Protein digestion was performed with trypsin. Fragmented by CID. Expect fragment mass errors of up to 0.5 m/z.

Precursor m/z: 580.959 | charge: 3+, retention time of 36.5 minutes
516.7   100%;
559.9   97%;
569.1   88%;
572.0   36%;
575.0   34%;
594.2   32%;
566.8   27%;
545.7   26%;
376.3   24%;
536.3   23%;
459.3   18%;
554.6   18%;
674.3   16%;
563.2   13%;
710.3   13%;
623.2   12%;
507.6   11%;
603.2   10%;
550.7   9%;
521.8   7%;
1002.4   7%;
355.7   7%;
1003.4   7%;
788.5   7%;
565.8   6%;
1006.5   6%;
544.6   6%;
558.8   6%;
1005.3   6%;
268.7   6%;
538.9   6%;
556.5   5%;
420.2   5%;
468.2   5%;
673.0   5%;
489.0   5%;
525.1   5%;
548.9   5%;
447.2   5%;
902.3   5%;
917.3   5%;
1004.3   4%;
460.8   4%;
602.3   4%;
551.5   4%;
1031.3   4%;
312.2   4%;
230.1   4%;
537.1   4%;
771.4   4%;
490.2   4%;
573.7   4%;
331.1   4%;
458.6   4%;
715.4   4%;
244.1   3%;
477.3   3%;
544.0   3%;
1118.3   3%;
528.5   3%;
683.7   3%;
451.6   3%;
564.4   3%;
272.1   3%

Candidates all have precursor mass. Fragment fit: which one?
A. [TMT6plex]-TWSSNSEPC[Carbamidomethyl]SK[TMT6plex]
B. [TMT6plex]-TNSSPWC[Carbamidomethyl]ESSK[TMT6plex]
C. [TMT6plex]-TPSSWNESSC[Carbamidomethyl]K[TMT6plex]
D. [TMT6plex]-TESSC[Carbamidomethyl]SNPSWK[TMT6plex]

[TMT6plex]-TPSSWNESSC[Carbamidomethyl]K[TMT6plex] (C). Tally of matched b and y ions: 6 for A, 5 for B, 15 for C and 3 for D.

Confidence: very high
Fragment annotation: 516.7 is b7++, 559.9 is b8++, 575.0 is p-H2O+++, 594.2 is b9-H2O++, 376.3 is y1, 536.3 is y2, 674.3 is b10-H2O++, 710.3 is y4, 623.2 is y3, 603.2 is b9++, 550.7 is b8-H2O++, 788.5 is b5, 420.2 is y5++, 902.3 is b6, 602.3 is b4, 537.1 is y2 13C, 331.1 is b1, 477.3 is y6++